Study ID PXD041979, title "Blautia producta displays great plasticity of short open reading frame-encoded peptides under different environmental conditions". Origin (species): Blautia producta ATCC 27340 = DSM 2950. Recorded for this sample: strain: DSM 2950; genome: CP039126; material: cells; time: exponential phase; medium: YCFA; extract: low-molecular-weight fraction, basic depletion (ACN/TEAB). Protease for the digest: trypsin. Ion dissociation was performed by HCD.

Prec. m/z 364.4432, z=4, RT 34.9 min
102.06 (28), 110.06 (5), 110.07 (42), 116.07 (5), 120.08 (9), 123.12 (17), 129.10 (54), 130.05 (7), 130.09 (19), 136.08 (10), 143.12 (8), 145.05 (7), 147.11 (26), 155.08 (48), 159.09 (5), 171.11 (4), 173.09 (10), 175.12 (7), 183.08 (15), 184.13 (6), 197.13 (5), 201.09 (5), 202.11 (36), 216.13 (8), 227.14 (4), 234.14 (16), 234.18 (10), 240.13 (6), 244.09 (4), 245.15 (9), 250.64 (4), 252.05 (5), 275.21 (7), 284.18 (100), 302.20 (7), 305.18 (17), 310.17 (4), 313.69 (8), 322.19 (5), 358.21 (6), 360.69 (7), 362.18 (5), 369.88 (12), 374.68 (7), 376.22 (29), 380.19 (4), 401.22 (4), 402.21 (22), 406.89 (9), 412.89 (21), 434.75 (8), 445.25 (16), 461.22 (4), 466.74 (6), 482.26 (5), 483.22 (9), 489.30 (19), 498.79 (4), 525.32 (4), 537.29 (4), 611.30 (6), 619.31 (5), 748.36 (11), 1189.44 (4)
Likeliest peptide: EAEEKLEHLAASK
Posterior probability: 99%
PTMs: none | Formula: C62H103N17O23 | Intensity explained: 40% | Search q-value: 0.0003 | Protein's organism: Blautia producta | Neutral mass: 1453.744 Da
Fragment matches: y_1 = 147.11; y_2 = 234.14; y_3 = 305.18; y_4 = 376.22; y_5 = 489.30; y_6^2 = 313.69; y_8^2 = 434.75; y_9^2 = 498.79; b_2 = 201.09; y_1-H2O = 129.10; y_1-NH3 = 130.09; y_2-H2O = 216.13; y_4-H2O = 358.21; b_2-H2O = 183.08; a_1 = 102.06; a_2 = 173.09; HLA internal = 322.19; LEH-H2O internal = 362.18; LEH internal = 380.19; imm. H = 110.07